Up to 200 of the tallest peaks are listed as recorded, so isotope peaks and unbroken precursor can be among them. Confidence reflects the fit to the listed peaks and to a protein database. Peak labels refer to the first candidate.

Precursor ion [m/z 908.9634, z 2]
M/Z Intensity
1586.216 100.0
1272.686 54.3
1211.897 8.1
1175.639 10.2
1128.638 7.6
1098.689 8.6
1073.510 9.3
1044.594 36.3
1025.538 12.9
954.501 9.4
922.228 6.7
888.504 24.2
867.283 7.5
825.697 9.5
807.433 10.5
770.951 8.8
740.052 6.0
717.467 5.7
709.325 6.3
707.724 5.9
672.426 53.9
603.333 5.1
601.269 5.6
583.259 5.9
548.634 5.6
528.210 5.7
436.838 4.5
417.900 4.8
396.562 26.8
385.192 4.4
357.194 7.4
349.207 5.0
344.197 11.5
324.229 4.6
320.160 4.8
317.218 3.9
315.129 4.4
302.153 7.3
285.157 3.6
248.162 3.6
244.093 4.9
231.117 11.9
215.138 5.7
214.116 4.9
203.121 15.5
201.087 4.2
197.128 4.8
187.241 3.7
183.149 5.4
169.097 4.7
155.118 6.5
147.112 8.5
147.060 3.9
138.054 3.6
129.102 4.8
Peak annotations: [(147.112, "y1 +K"), (248.162, "y2 +T"), (349.207, "y3 +T"), (672.426, "y6 +PLL"), (888.504, "y8 +SE"), (1044.594, "y10 +GV"), (1175.639, "y11 +M"), (1272.686, "y12 +P"), (231.117, "b2 +VM"), (302.153, "b3 +A"), (129.102, "y1-H2O"), (528.210, "b5-NH3"), (203.121, "a2"), (315.129, "int(AEN)"), (324.229, "int(PLL)"), (385.192, "int(PMGV)"), (601.269, "int(PMGVSE)")]
What it could be:
1. VMAENPMGVSEPLLTTK [99%]
Elemental formula: C78H133N19O26S2; Error: +0.7 ppm; Backbone bonds with an ion: 10 of 16; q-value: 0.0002; Observed mass: 1815.912 Da; Residues the ladder does not order: V1-M2, E4-N5, G8-V9, S10-E11, P12-L14
Probable co-eluting peptide: LTFASSGQAFYNNVAVK (2+, m/z 908.96): b2 215.138, y3 317.218, y7 807.433, y8 954.501, y9 1025.538

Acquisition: Material from Schistosoma mansoni was analysed. The sample: material: esophageal fragment of adult worm; time: adult, 45 days after mouse infection. The protease here was trypsin. The experiment used Q Exactive HF as its mass spectrometer.